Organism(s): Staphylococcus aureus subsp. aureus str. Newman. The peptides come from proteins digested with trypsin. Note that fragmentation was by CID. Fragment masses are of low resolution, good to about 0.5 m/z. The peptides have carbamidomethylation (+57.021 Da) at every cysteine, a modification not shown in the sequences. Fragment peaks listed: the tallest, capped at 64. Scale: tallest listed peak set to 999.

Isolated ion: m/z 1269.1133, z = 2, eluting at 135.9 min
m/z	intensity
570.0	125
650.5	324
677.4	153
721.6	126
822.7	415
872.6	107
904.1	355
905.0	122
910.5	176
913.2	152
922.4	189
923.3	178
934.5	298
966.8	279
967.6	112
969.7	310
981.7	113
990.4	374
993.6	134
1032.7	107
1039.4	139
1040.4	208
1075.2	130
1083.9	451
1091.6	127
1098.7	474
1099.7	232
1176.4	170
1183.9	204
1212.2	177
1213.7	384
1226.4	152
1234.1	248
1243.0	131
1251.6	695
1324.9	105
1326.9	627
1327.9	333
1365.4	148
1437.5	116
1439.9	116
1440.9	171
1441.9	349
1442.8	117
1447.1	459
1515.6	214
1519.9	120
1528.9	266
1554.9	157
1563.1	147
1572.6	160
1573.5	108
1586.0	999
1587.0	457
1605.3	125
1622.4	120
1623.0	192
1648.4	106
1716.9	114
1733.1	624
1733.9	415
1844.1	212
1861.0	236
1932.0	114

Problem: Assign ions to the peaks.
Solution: y5 = 650.5 | y7 +TA = 822.7 | y8 +F = 969.7 | y9 +E = 1098.7 | y10 +D = 1213.7 | y11 +L = 1326.9 | y12 +D = 1441.9 | y13 +S = 1528.9 | y14 +G = 1586.0 | y15 +F = 1733.1 | y16 +Q = 1861.0 | y17 +A = 1932.0 | y17(2+) = 966.8 | y19(2+) +SF = 1083.9 | b6 = 677.4 | b13 = 1439.9 | y16-NH3 = 1844.1 | b8-H2O = 934.5 | y6 or y12(2+) = 721.6 | y9 isotope = 1099.7 | y11 isotope = 1327.9 | y12 isotope = 1442.8 | y14 isotope = 1587.0 | y15 isotope = 1733.9

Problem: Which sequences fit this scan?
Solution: {"ELESFAQFGSDLDEFTASK[Label:13C(6)15N(2)]LER[Label:13C(6)15N(4)]": 0.99}

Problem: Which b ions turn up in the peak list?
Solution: b6 and b13.